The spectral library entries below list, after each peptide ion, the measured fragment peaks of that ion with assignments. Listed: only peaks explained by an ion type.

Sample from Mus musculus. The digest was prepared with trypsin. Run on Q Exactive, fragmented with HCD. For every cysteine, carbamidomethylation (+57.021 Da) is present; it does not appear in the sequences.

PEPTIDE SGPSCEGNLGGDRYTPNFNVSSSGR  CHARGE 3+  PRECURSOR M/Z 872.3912
```text
185.093 0.17 int PS
212.104 0.14 int PN
224.103 0.10 b3-18
242.116 0.15 b3
329.147 0.13 b4
406.206 0.13 y4
493.241 0.20 y5
592.301 0.13 y6
706.351 0.17 y7
742.865 0.15 y13^2
828.902 0.17 y15^2
857.403 0.51 y16^2
913.938 0.30 y17^2
999.481 0.70 y19^2
1063.989 0.24 y20^2
1064.507 1.00 y10
1144.016 0.37 y21^2
1187.535 0.39 y22^2
```
Confidence in the match: very high, 98%